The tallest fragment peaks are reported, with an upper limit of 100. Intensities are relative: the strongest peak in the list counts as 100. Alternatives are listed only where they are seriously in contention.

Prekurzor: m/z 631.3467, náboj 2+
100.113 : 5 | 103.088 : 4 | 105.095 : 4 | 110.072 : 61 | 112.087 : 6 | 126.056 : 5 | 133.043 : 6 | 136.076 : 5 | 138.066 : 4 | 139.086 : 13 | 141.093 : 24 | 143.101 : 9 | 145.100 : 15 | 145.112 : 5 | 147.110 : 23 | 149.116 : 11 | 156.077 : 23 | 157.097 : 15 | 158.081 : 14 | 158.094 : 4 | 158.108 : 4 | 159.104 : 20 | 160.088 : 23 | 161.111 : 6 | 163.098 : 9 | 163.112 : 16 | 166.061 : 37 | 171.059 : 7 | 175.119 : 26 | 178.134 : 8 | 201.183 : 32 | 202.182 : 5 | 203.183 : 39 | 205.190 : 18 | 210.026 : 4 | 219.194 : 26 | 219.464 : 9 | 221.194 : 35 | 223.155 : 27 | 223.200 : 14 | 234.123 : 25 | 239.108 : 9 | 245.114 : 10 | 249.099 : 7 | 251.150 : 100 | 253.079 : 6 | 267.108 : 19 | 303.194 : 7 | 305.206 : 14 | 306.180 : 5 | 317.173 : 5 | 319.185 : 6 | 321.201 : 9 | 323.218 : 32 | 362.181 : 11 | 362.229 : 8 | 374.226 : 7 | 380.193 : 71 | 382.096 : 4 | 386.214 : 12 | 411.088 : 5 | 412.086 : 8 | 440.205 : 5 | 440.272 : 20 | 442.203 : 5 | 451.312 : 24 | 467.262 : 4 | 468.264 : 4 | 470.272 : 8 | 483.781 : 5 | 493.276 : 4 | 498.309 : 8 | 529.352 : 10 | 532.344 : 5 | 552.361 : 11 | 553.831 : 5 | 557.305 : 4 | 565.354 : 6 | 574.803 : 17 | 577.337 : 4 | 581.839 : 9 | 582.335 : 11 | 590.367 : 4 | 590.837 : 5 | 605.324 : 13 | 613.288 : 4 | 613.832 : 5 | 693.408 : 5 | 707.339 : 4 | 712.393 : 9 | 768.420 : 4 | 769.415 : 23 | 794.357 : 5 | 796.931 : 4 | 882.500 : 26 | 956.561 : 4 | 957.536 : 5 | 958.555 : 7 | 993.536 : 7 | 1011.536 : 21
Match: LHELGC[+57.0215]TK[+304.2054]
Posterior probability: 99%
PTMs: carbamidomethylation on C6 and an iTRAQ 8-plex tag on K8 | Formula: C47[13C]7H92N15[15N]O16S | Mass error: -1.2 ppm | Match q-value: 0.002
Peak annotations:
251.150 b2
380.193 b3
110.072 immonium H
223.155 a2
882.500 y5
451.312 y1
769.415 y4
1011.536 y6
574.803 y7^2+
552.361 y2
362.181 b3-18
712.393 y3
993.536 y6-18
133.043 immonium C(cam)
493.276 b4

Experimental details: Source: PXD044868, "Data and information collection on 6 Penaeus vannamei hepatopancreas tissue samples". Source organism: Penaeus vannamei. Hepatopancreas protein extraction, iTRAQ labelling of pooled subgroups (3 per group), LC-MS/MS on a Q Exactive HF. Experimental condition: material: hepatopancreas; treatment: white spot syndrome virus infection; time: 12 h post infection. The proteins underwent trypsin digestion. The mass spectrometer used for acquisition was Q Exactive HF.